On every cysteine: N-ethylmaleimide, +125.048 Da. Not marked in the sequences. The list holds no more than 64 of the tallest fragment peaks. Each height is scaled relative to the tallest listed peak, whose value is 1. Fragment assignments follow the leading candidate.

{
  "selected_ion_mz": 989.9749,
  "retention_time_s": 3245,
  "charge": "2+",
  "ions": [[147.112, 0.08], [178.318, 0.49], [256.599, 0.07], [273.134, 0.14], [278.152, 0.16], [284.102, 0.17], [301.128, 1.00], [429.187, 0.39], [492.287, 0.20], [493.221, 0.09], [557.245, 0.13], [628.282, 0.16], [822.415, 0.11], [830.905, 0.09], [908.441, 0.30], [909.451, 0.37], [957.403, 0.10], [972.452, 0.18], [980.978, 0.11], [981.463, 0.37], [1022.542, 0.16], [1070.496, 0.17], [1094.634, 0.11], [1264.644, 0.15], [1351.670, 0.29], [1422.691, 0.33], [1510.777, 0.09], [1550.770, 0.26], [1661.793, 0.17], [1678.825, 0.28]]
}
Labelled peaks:
mz,ion
147.112,y1 +K
278.152,y2 +M
492.287,y4 +TL
822.415,y7 +SGW
909.451,y8 +S
1022.542,y9 +L
1264.644,y11 +NQ
1351.670,y12 +S
1422.691,y13 +A
1550.770,y14 +Q
1678.825,y15 +Q
908.441,y16(2+) +H
301.128,b2 +YH
429.187,b3 +Q
557.245,b4 +Q
628.282,b5 +A
957.403,b8 +SNQ
1070.496,b9 +L
1661.793,y15-NH3
830.905,y15-H2O(2+)
273.134,a2
980.978,parent-H2O(2+)
981.463,parent-NH3(2+)
Sequence: YHQQASNQLSSGWTLMK
Estimated probability: 0.99
Mods: none
Formula: C86H131N25O27S
Precursor mass error: -0.7 ppm
Share of listed intensity explained: 82%
Cleavages seen: 12 of 16

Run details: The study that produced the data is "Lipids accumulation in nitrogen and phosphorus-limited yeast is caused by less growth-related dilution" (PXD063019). The study covers Yarrowia lipolytica and Rhodotorula toruloides. Conditions of this sample: strain: IFO0880; material: cells; method: label-free data-dependent acquisition, Orbitrap Fusion Lumos. The proteins were cleaved with trypsin. Fragmentation method: HCD.